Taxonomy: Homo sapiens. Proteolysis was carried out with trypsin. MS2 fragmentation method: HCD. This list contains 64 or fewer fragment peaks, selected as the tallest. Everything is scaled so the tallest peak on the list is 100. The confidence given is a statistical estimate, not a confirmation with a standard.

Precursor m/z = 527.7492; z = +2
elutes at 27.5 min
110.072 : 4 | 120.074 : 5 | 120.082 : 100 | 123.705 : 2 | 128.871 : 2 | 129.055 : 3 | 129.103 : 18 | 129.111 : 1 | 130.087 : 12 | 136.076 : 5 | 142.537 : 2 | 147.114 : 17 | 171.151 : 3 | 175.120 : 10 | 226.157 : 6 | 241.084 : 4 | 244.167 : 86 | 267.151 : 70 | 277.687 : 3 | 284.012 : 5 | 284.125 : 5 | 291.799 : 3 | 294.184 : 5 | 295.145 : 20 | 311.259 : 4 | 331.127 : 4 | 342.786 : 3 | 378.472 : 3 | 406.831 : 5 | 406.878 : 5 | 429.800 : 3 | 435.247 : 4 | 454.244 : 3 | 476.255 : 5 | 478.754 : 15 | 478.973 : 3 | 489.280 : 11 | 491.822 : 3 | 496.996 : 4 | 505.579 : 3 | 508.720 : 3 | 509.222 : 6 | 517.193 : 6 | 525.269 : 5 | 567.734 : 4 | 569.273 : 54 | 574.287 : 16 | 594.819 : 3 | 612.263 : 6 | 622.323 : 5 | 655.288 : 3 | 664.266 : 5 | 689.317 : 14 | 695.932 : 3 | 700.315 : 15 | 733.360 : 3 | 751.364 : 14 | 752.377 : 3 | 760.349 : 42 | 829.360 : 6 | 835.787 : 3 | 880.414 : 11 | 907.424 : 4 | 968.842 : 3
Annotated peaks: 120.082 -> imm(F); 129.103 -> y1-18; 130.087 -> y1-17; 147.114 -> y1; 226.157 -> y2-18; 244.167 -> y2; 267.151 -> a2; 284.125 -> internal ADP; 295.145 -> b2; 331.127 -> internal ADSG; 574.287 -> y6; 689.317 -> y7; 760.349 -> y8; 907.424 -> y9
Candidates, best first: {"FFADSGADPK": "near certain"}
PTMs: none | Formula: C48H67N11O16 | Cleavages seen: 6 of 9 | Protein match: Fas-binding factor 1 (FBF1, Q8TES7) | Species: Homo sapiens | Measured neutral mass: 1053.484 Da | Residues whose order the peaks leave open: S5-D8